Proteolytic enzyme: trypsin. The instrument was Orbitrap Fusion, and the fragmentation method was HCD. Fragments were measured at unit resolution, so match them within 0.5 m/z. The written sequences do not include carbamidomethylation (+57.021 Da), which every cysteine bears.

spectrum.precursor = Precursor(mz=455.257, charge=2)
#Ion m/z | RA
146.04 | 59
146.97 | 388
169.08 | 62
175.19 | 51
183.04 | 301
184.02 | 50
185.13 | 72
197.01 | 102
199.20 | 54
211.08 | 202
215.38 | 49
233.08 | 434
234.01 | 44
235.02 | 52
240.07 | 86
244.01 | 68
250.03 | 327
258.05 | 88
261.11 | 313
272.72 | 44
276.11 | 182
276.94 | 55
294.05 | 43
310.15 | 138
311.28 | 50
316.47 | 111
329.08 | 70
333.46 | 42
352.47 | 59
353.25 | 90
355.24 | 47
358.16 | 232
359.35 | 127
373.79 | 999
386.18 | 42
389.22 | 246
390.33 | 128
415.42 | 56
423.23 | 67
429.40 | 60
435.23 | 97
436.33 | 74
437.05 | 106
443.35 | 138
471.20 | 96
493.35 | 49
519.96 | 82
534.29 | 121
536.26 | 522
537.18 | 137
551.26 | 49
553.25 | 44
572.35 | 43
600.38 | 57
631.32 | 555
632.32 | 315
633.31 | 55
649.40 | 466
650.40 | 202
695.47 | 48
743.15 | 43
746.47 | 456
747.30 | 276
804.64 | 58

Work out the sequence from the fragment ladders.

A precursor at m/z 455.257 with charge 2+ means a neutral mass of 908.499 Da.

y series | from C-terminus | start H2O + H+ (19.018):
y1 146.97: +127.95 = K/Q
y2 276.11: +129.14 = E
y3 389.22: +113.11 = L/I
y4 536.26: +147.04 = F
y5 649.40: +113.14 = L/I
y6 746.47: +97.07 = P
Beyond the last y ion, up to the whole peptide (MH+): 163.04 = Y

The matched peptide is YPLFIEK, calculated mass 908.501 Da. Note that the steps do not separate L from I or K from Q.

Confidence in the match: 99%
Peak identities: {"y1": 146.97, "a2": 233.08, "y2-H2O": 258.05, "b2": 261.11, "y2": 276.11, "y6++": 373.79, "y3": 389.22, "y4": 536.26, "y4 iso1": 537.18, "y5": 649.40, "y5 iso1": 650.40, "y6": 746.47, "y6 iso1": 747.30}